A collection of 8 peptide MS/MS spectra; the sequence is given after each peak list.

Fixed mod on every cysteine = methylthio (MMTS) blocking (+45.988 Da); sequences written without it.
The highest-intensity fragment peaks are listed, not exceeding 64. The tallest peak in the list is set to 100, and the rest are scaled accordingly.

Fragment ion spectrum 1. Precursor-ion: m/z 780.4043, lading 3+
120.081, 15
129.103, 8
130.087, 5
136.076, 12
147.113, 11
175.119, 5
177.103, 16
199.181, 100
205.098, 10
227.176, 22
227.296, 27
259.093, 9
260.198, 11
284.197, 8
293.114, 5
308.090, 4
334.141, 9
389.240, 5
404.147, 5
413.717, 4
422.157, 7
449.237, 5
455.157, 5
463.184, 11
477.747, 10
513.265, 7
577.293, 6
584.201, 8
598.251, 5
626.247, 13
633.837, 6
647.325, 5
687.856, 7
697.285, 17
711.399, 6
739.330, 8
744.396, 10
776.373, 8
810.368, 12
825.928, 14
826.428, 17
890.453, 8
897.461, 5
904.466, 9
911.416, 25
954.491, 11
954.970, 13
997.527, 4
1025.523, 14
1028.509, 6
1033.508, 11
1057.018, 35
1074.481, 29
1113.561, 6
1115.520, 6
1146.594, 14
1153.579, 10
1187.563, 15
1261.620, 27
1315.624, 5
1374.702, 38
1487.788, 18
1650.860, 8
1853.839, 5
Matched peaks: 147.113 (y1 +K), 260.198 (y2 +L), 389.240 (y3 +E), 647.325 (y5 +EE), 776.373 (y6 +E), 904.466 (y7 +K), 1033.508 (y8 +E), 1146.594 (y9 +L), 1261.620 (y10 +D), 1374.702 (y11 +L), 687.856 (y11++), 1487.788 (y12 +I), 744.396 (y12++), 1650.860 (y13 +Y), 825.928 (y13++), 890.453 (y14++ +E), 954.970 (y15++ +E), 1028.509 (y16++ +F), 1057.018 (y17++ +G), 1113.561 (y18++ +I), 227.176 (b2 +LI), 284.197 (b3 +G), 129.103 (y1-H2O), 130.087 (y1-NH3), 199.181 (a2), 177.103 (int GF-CO), 205.098 (int GF), 259.093 (int EE), 293.114 (int EY), 334.141 (int GFE), 404.147 (int EEY-H2O), 422.157 (int EEY), 463.184 (int GFEE), 120.081 (immonium F), 136.076 (immonium Y), 826.428 (y13++ 13C)
Best candidate: LIGFEEYILDLEKEEEELK
Confidence: high, 99%
Formula: C107H167N21O37
Backbone bonds with an ion: 17 of 18
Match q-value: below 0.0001

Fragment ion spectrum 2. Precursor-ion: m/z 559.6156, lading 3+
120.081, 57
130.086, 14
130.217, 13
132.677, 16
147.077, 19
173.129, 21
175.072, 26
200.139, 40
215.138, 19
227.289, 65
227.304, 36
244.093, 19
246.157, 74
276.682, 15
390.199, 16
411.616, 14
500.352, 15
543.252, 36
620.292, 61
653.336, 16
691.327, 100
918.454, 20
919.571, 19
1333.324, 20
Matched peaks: 390.199 (y3 +NEK), 620.292 (y5 +TE), 691.327 (y6 +A), 918.454 (y8 +NI), 175.072 (b2 +SS), 130.086 (y1-NH3), 244.093 (b3-H2O), 147.077 (a2)
Best candidate: SSSLEAALNIATENEK
Confidence: fairly high, 90%
Formula: C69H117N19O29
Backbone bonds with an ion: 5 of 15
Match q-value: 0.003

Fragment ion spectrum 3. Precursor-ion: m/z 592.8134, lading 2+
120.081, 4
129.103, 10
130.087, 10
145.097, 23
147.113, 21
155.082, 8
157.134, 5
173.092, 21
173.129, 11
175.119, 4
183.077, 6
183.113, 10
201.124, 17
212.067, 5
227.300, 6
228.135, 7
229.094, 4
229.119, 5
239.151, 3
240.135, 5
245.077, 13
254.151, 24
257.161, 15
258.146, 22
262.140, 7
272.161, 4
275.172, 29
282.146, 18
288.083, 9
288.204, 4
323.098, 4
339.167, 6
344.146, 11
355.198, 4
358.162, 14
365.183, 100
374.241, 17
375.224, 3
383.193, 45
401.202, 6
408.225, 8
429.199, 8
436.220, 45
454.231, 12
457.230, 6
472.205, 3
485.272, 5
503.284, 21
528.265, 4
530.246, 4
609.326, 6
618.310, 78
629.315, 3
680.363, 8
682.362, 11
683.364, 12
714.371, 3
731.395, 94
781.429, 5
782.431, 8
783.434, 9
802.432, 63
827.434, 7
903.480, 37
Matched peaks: 147.113 (y1 +K), 275.172 (y2 +Q), 374.241 (y3 +V), 503.284 (y4 +E), 618.310 (y5 +D), 731.395 (y6 +I), 802.432 (y7 +A), 903.480 (y8 +T), 183.077 (b2 +[-17.0265]-QA), 282.146 (b3 +V), 383.193 (b4 +T), 454.231 (b5 +A), 129.103 (y1-H2O), 130.087 (y1-NH3), 257.161 (y2-H2O), 258.146 (y2-NH3), 485.272 (y4-H2O), 714.371 (y6-NH3), 365.183 (b4-H2O), 436.220 (b5-H2O), 155.082 (a2), 254.151 (a3), 355.198 (a4), 145.097 (int TA-CO), 173.092 (int TA), 173.129 (int VT-CO), 183.113 (int VT-H2O), 201.124 (int VT), 228.135 (int VQ), 229.119 (int ID), 245.077 (int DE), 272.161 (int AVT), 344.146 (int DEV), 358.162 (int IDE), 401.202 (int TAID), 429.199 (int AIDE), 457.230 (int IDEV), 472.205 (int DEVQ)
Best candidate: [-17.0265]-QAVTAIDEVQK
Confidence: high, 99%
Formula: C51H85N13O19
Backbone bonds with an ion: 9 of 10
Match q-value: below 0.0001

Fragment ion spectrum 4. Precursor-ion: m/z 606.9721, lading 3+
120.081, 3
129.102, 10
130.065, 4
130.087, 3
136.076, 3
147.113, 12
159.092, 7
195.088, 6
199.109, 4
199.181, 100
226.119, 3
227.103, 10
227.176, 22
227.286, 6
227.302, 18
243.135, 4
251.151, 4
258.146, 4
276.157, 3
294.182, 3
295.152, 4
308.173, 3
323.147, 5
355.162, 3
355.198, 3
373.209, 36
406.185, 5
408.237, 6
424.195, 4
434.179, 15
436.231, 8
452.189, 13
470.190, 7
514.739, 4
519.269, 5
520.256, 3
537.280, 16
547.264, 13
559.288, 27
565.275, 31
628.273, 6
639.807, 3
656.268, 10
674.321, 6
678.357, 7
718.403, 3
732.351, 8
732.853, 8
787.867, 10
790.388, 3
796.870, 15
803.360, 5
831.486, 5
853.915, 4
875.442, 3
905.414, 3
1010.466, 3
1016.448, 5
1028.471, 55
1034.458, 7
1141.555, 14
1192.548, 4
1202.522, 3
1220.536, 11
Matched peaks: 147.113 (y1 +K), 276.157 (y2 +E), 373.209 (y3 +P), 559.288 (y4 +W), 674.321 (y5 +D), 803.360 (y6 +E), 1028.471 (y8 +PQ), 514.739 (y8++), 1141.555 (y9 +L), 639.807 (y10++ +H), 732.351 (y13++ +GAG), 796.870 (y14++ +E), 227.176 (b2 +LI), 678.357 (b7), 129.102 (y1-H2O), 130.087 (y1-NH3), 258.146 (y2-H2O), 355.198 (y3-H2O), 1010.466 (y8-H2O), 787.867 (y14-H2O++), 199.181 (a2), 195.088 (int GH), 199.109 (int PE-CO), 226.119 (int PQ), 227.103 (int PE), 243.135 (int IE), 251.151 (int HL), 308.173 (int GHL), 323.147 (int GAGH), 355.162 (int PQE), 470.190 (int PQED), 656.268 (int PQEDW), 159.092 (immonium W), 732.853 (y13++ 13C)
Best candidate: LIEGAGHLPQEDWPEK
Confidence: high, 99%
Formula: C82H123N21O26
Backbone bonds with an ion: 11 of 15
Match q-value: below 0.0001

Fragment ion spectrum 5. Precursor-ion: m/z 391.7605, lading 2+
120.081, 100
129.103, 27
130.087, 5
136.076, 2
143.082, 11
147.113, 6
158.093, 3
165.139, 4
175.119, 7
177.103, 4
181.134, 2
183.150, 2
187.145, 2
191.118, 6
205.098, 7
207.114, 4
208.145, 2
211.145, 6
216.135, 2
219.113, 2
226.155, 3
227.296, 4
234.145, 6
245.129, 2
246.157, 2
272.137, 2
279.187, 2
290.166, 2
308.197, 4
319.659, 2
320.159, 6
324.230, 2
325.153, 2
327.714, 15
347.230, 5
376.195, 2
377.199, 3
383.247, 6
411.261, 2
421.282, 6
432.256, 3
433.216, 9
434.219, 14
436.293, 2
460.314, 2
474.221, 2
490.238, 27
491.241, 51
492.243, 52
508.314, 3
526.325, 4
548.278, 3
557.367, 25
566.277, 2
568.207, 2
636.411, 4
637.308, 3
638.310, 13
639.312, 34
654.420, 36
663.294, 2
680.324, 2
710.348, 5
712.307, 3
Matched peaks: 147.113 (y1 +K), 234.145 (y2 +S), 347.230 (y3 +I), 460.314 (y4 +L), 557.367 (y5 +P), 279.187 (y5++), 654.420 (y6 +P), 327.714 (y6++), 226.155 (b2 +KP), 436.293 (b4 +PL), 636.411 (b6 +IS), 129.103 (y1-H2O), 130.087 (y1-NH3), 216.135 (y2-H2O), 208.145 (b2-H2O), 383.247 (prec-NH3++), 308.197 (int PPL), 324.230 (int PLI), 411.261 (int PLIS), 421.282 (int PPLI), 508.314 (int PPLIS)
Best candidate: KPPLISK
Confidence: high, 99%
Formula: C37H67N9O9
Backbone bonds with an ion: 6 of 6
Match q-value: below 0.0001

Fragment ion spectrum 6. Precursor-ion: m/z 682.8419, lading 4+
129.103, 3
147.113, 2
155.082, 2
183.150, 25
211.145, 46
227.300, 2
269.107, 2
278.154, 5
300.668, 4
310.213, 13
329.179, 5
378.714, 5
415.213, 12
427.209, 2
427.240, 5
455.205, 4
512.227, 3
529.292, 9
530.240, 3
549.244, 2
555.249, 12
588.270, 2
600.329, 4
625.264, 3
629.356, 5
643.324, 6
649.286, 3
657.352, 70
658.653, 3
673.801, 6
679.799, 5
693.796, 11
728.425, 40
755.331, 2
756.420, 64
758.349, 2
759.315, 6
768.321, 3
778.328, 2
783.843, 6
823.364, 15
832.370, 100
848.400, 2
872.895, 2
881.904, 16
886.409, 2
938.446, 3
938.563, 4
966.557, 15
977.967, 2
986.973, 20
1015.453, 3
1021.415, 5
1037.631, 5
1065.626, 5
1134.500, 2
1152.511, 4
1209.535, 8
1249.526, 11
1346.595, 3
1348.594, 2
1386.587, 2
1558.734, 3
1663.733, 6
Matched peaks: 147.113 (y1 +K), 278.154 (y2 +M), 415.213 (y3 +H), 530.240 (y4 +D), 643.324 (y5 +I), 758.349 (y6 +D), 886.409 (y7 +Q), 1015.453 (y8 +E), 1152.511 (y9 +H), 1209.535 (y10 +G), 1346.595 (y11 +H), 673.801 (y11++), 755.331 (y12++ +Y), 783.843 (y13++ +G), 1663.733 (y14 +P), 832.370 (y14++), 555.249 (y14+++), 881.904 (y15++ +V), 588.270 (y15+++), 938.446 (y16++ +L), 986.973 (y17++ +P), 529.292 (b5), 600.329 (b6 +A), 300.668 (b6++), 657.352 (b7 +G), 329.179 (b7++), 756.420 (b8 +V), 378.714 (b8++), 427.240 (b9++ +P), 966.557 (b10 +L), 1065.626 (b11 +V), 129.103 (y1-H2O), 512.227 (y4-H2O), 1134.500 (y9-H2O), 823.364 (y14-H2O++), 872.895 (y15-H2O++), 977.967 (y17-H2O++), 629.356 (a7), 728.425 (a8), 938.563 (a10), 1037.631 (a11), 155.082 (int PG), 183.150 (int PL-CO), 211.145 (int PL), 269.107 (int HM), 310.213 (int VPL), 455.205 (int PGYH), 649.286 (int PGYHGH)
Best candidate: RIMGAAGVPLVPGYHGHEQDIDHMK
Confidence: high, 99%
Formula: C119H186N36O34S2
Backbone bonds with an ion: 20 of 24
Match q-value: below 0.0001

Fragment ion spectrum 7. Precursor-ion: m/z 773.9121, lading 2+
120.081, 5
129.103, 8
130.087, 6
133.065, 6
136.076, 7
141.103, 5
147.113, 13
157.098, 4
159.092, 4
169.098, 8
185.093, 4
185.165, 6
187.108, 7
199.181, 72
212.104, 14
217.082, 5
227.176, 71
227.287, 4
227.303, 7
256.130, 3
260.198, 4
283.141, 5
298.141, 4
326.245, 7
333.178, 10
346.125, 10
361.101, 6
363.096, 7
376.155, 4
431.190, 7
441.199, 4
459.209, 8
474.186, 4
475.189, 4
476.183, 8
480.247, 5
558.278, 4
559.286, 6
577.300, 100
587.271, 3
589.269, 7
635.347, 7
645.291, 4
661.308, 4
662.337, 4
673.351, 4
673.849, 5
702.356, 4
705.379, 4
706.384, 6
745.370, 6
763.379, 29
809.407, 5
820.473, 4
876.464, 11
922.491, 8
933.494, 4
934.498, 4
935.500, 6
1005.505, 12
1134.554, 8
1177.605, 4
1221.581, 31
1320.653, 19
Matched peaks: 147.113 (y1 +K), 333.178 (y3 +GE), 480.247 (y4 +F), 577.300 (y5 +P), 763.379 (y6 +W), 876.464 (y7 +L), 1005.505 (y8 +E), 1134.554 (y9 +E), 1221.581 (y10 +S), 1320.653 (y11 +V), 227.176 (b2 +LL), 326.245 (b3 +V), 129.103 (y1-H2O), 130.087 (y1-NH3), 559.286 (y5-H2O), 745.370 (y6-H2O), 199.181 (a2), 169.098 (int VS-H2O), 187.108 (int VS), 217.082 (int SE), 346.125 (int SEE), 459.209 (int SEEL), 120.081 (immonium F), 159.092 (immonium W)
Best candidate: LLVSEELWPFGEK
Confidence: high, 99%
Formula: C74H111N15O21
Backbone bonds with an ion: 10 of 12
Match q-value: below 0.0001

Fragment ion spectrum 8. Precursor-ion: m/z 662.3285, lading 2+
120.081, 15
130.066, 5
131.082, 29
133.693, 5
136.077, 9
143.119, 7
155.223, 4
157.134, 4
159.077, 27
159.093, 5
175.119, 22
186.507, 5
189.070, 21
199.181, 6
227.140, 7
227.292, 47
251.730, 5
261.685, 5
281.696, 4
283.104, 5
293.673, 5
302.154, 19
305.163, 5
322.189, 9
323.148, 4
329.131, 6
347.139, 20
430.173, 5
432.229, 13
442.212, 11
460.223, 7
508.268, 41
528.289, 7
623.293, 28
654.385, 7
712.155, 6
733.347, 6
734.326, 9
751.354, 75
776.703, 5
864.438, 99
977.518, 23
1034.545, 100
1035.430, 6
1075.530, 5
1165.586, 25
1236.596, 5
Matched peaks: 175.119 (y1 +R), 322.189 (y2 +F), 508.268 (y3 +W), 623.293 (y4 +D), 751.354 (y5 +Q), 864.438 (y6 +I), 977.518 (y7 +L), 1034.545 (y8 +G), 1165.586 (y9 +M), 159.077 (b2 +SA), 347.139 (b4 +MG), 460.223 (b5 +L), 305.163 (y2-NH3), 733.347 (y5-H2O), 734.326 (y5-NH3), 329.131 (b4-H2O), 442.212 (b5-H2O), 131.082 (a2), 432.229 (a5), 189.070 (int MG), 302.154 (int MGL), 430.173 (int QDW), 120.081 (immonium F), 159.093 (immonium W)
Best candidate: SAMGLIQDWFR
Confidence: high, 99%
Formula: C60H90N16O16S
Backbone bonds with an ion: 9 of 10
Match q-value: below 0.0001

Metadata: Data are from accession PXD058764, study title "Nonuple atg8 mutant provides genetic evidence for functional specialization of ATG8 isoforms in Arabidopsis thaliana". Organism(s): Arabidopsis thaliana. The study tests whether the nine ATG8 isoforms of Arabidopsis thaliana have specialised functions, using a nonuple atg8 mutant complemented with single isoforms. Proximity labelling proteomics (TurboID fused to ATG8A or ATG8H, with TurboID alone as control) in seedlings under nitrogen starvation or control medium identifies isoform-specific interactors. For digestion, trypsin was used. Recorded with HCD fragmentation (instrument: Orbitrap Exploris 480).